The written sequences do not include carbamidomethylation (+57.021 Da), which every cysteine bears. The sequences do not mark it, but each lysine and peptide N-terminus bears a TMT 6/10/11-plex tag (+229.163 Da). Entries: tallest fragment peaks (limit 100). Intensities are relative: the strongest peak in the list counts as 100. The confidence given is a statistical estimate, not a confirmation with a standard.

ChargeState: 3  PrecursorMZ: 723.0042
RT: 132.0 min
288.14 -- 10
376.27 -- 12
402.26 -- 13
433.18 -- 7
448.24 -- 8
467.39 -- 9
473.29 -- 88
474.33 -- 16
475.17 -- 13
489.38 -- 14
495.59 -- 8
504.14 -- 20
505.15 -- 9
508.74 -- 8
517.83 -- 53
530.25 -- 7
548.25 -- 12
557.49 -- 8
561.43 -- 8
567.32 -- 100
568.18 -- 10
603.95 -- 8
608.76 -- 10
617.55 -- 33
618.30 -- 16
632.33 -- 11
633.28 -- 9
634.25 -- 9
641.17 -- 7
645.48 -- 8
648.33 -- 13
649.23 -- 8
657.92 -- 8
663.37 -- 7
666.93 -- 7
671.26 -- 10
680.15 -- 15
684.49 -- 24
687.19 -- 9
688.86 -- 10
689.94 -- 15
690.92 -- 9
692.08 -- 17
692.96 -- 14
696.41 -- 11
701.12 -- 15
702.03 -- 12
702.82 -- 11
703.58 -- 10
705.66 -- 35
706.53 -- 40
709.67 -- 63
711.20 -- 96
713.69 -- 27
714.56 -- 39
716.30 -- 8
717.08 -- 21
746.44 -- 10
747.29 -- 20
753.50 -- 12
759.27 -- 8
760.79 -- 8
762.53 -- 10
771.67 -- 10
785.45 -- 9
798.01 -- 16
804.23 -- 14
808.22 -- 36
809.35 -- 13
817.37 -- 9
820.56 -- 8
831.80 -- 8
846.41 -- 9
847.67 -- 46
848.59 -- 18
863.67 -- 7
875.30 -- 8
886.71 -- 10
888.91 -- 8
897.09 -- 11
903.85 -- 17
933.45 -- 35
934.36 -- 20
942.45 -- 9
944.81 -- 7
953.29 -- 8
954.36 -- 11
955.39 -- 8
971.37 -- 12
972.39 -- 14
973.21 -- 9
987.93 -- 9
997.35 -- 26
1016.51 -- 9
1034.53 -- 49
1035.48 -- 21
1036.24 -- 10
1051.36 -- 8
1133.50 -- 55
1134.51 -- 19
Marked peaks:
| m/z | ion |
|---|---|
| 288.14 | y2 |
| 402.26 | y3 |
| 648.33 | y5 |
| 808.22 | y6 |
| 1133.50 | y9 |
| 567.32 | y9^2+ |
| 617.55 | y10^2+ |
| 711.20 | y12^2+ |
| 632.33 | b4 |
| 747.29 | b5 |
| 933.45 | b7 |
| 1034.53 | b8 |
| 517.83 | b8^2+ |
| 1016.51 | b8-H2O |
| 508.74 | b8-H2O^2+ |
| 557.49 | b9-H2O^2+ |
| 809.35 | y6 isotope |
| 934.36 | b7 isotope |
| 1035.48 | b8 isotope |
| 1134.51 | y9 isotope |
Hits:
1. SPFADGETPDICMDNIR (0.99)
Modified residues: only the fixed ones | Calculated monoisotopic mass: 2165.9924 Da | Precursor mass error: -0.8 ppm | Share of listed intensity explained: 35% | Bond coverage: 8 of 16 | From protein: Protein EVI2B (EVI2B, P34910) | Precursor neutral mass: 2165.991 Da | Order not shown by the fragments: S1-A4, G6-E7, P9-I11, M13-D14, I16-R17

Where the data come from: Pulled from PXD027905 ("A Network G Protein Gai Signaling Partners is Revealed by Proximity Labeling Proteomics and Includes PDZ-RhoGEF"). Sample species: Homo sapiens. Cleavage enzyme: trypsin. Fragmentation by CID; spectra measured on Orbitrap Fusion. Fragments were measured at unit resolution, so match them within 0.5 m/z.